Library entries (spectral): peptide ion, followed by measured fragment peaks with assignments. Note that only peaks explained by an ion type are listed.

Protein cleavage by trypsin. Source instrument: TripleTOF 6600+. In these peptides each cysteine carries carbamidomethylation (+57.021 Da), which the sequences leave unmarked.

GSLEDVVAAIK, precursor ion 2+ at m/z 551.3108
117.066 10 a2
147.115 10 y1
240.132 79 b3-H2O
260.201 10 y2
402.273 45 y4
501.333 25 y5
502.214 15 b5
600.403 60 y6
715.440 100 y7
844.477 99 y8
957.560 45 y9
Confidence: 99%

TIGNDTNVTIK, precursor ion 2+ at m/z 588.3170
187.143 46 a2
215.137 22 b2
272.159 7 b3
361.244 9 y3
537.792 8 y10²⁺
579.802 8 precursor-NH3²⁺
790.437 13 y7
797.389 5 b8-H2O
815.378 3 b8
898.443 2 b9-H2O
944.475 8 y9-NH3
961.496 100 y9
1074.560 1 y10
Confidence: 99%